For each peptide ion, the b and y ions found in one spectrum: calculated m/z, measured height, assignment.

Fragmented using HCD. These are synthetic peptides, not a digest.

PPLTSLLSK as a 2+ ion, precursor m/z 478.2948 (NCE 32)
147.113 / 330 <y1>
195.113 / 60 <b2>
234.145 / 500 <y2>
308.197 / 120 <b3>
347.229 / 100 <y3>
409.245 / 90 <b4>
429.768 / 1000 <y8 2+>
460.313 / 30 <y4>
496.277 / 110 <b5>
547.345 / 120 <y5>
609.361 / 280 <b6>
648.393 / 510 <y6>
722.445 / 150 <b7>
761.477 / 370 <y7>
809.477 / 50 <b8>
858.529 / 830 <y8>

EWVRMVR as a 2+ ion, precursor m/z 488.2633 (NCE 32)
175.119 / 980 <y1>
274.187 / 140 <y2>
281.168 / 30 <y4 2+>
316.129 / 170 <b2>
330.702 / 50 <y5 2+>
405.228 / 330 <y3>
423.742 / 1000 <y6 2+>
571.299 / 120 <b4>
702.339 / 120 <b5>
801.408 / 300 <b6>

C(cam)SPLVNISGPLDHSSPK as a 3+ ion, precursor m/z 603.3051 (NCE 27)
147.113 / 30 <y1>
244.166 / 70 <y2>
248.070 / 340 <b2>
278.148 / 10 <y5 2+>
331.198 / 20 <y3>
345.123 / 20 <b3>
418.230 / 20 <y4>
440.730 / 130 <y8 2+>
458.207 / 50 <b4>
469.241 / 130 <y9 2+>
512.757 / 160 <y10 2+>
555.289 / 70 <y5>
557.275 / 70 <b5>
569.299 / 120 <y11 2+>
626.320 / 130 <y12 2+>
670.315 / 60 <y6>
671.318 / 180 <b6>
675.854 / 210 <y13 2+>
732.396 / 80 <y14 2+>
780.923 / 1000 <y15 2+>
783.400 / 20 <y7>
784.402 / 30 <b7>
824.439 / 60 <y16 2+>
831.401 / 20 <b16 2+>
880.452 / 130 <y8>
937.474 / 200 <y9>
1024.506 / 320 <y10>
1025.508 / 120 <b10>
1137.590 / 50 <y11>
1138.593 / 20 <b11>
1251.633 / 70 <y12>
1350.701 / 10 <y13>

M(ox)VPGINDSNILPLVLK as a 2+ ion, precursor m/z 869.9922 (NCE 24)
247.111 / 100 <b2>
260.197 / 30 <y2>
514.269 / 30 <b5>
569.402 / 70 <y5>
682.486 / 30 <y6>
746.940 / 1000 <y14 2+>
996.645 / 20 <y9>
1111.672 / 10 <y10>
1170.582 / 10 <b11>
1225.715 / 40 <y11>
1492.873 / 80 <y14>

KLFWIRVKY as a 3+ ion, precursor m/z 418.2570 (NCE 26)
182.081 / 300 <y1>
242.186 / 40 <b2>
310.176 / 50 <y2>
339.719 / 10 <y5 2+>
389.255 / 20 <b3>
409.245 / 30 <y3>
422.763 / 20 <b6 2+>
432.758 / 210 <y6 2+>
472.297 / 60 <b7 2+>
506.292 / 1000 <y7 2+>
536.345 / 160 <b8 2+>
562.834 / 950 <y8 2+>
565.346 / 120 <y4>
575.334 / 30 <b4>
678.430 / 260 <y5>
864.509 / 400 <y6>
943.588 / 80 <b7>
1011.577 / 70 <y7>

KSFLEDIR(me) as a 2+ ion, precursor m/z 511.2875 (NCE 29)
189.135 / 120 <y1>
216.134 / 70 <b2>
302.219 / 1000 <y2>
363.203 / 30 <b3>
417.246 / 70 <y3>
546.288 / 110 <y4>
659.372 / 210 <y5>
720.356 / 480 <b6>
806.441 / 330 <y6>
893.473 / 710 <y7>

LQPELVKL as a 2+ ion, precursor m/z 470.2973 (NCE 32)
132.102 / 90 <y1>
242.150 / 580 <b2>
260.197 / 360 <y2>
339.203 / 20 <b3>
349.726 / 260 <y6 2+>
359.265 / 160 <y3>
404.750 / 60 <b7 2+>
468.245 / 20 <b4>
472.349 / 110 <y4>
601.392 / 70 <y5>
698.445 / 1000 <y6>
808.493 / 20 <b7>

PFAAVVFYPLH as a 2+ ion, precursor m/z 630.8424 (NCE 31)
156.077 / 770 <y1>
245.128 / 450 <b2>
269.161 / 90 <y2>
316.166 / 540 <b3>
366.214 / 1000 <y3>
387.203 / 500 <b4>
388.211 / 70 <y6 2+>
486.271 / 220 <b5>
529.277 / 230 <y4>
582.316 / 20 <y10 2+>
585.340 / 90 <b6>
676.345 / 200 <y5>
732.408 / 60 <b7>
775.414 / 220 <y6>
874.482 / 130 <y7>
895.471 / 40 <b8>
945.519 / 120 <y8>
1016.556 / 200 <y9>
1105.608 / 20 <b10>
1163.625 / 70 <y10>

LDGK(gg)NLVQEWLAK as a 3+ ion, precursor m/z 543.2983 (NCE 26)
147.113 / 30 <y1>
218.150 / 70 <y2>
229.118 / 90 <b2>
331.234 / 40 <y3>
378.206 / 130 <b6 2+>
387.711 / 70 <y6 2+>
427.740 / 80 <b7 2+>
437.245 / 40 <y7 2+>
491.769 / 20 <b8 2+>
517.313 / 80 <y4>
528.278 / 30 <b4>
556.291 / 10 <b9 2+>
642.321 / 90 <b5>
646.356 / 190 <y5>
671.878 / 30 <y10 2+>
700.388 / 230 <y11 2+>
741.391 / 50 <b12 2+>
755.405 / 390 <b6>
757.902 / 230 <y12 2+>
774.414 / 1000 <y6>
854.473 / 90 <b7>
873.483 / 160 <y7>
986.567 / 30 <y8>
1100.610 / 30 <y9>

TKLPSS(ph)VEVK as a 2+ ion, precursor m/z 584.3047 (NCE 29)
147.113 / 140 <y1>
230.150 / 840 <b2>
246.181 / 110 <y2>
343.234 / 840 <b3>
375.224 / 60 <y3>
413.191 / 60 <y7 2+>
469.733 / 70 <y8 2+>
474.292 / 80 <y4>
527.319 / 160 <b5>
533.781 / 50 <y9 2+>
641.291 / 40 <y5>
825.375 / 1000 <y7>
922.428 / 40 <b8>
938.459 / 460 <y8>
1021.497 / 30 <b9>

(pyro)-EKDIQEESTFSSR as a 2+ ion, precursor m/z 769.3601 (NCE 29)
175.119 / 80 <y1>
240.134 / 410 <b2>
262.151 / 100 <y2>
349.183 / 270 <y3>
355.161 / 870 <b3>
468.245 / 560 <b4>
496.251 / 210 <y4>
535.741 / 20 <y9 2+>
596.304 / 180 <b5>
597.299 / 280 <y5>
684.331 / 610 <y6>
725.346 / 110 <b6>
813.374 / 650 <y7>
854.389 / 70 <b7>
941.421 / 30 <b8>
942.416 / 1000 <y8>
1042.469 / 20 <b9>
1070.475 / 930 <y9>
1183.559 / 150 <y10>
1189.537 / 20 <b10>
1298.586 / 160 <y11>